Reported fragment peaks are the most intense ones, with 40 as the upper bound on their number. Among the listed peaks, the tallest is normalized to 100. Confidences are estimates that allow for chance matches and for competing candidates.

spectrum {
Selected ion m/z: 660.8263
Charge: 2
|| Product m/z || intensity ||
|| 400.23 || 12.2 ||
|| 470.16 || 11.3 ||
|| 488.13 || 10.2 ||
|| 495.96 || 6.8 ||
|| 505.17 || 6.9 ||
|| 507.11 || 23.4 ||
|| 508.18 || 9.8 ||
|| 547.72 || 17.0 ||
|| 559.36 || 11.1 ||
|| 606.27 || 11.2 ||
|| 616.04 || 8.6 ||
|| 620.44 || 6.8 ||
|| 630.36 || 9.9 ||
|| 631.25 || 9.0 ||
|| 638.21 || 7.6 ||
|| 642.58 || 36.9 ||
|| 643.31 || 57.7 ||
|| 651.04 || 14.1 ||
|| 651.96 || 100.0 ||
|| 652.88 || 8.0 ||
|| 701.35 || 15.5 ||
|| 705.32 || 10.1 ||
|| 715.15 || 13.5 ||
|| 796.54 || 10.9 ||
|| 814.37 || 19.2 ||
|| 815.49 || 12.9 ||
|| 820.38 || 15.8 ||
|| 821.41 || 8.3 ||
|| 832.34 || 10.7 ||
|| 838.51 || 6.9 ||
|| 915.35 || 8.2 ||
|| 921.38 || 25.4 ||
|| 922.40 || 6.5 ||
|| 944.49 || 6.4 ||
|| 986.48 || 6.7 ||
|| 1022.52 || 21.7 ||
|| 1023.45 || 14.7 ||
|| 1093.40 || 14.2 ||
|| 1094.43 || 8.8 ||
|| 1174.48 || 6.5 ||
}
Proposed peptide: GAVATTDVVEAC(+57.02)K (99%)
Precursor error: -0.8 ppm; Protein match: Malate dehydrogenase (KP509_16G081700, A0A8T2T165); Observed mass: 1319.638 Da
Assignments:
* 400.23 = b5
* 507.11 = y4
* 508.18 = y4 M+1
* 547.72 = y10^2+
* 606.27 = y5
* 651.96 = prec-H2O^2+
* 705.32 = y6
* 814.37 = b9
* 815.49 = b9 M+1
* 820.38 = y7
* 821.41 = y7 M+1
* 921.38 = y8
* 922.40 = y8 M+1
* 986.48 = a11
* 1022.52 = y9
* 1023.45 = y9 M+1
* 1093.40 = y10
* 1094.43 = y10 M+1
* 1174.48 = b12

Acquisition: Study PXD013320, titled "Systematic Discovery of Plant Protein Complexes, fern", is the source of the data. Sampled organism(s): Ceratopteris richardii. Sample conditions: run type: fraction series; material: frond extract; extract: native extract, size exclusion chromatography. Proteins were proteolysed with trypsin. The data come from Orbitrap Fusion. Fragments were measured at unit resolution, so match them within 0.5 m/z.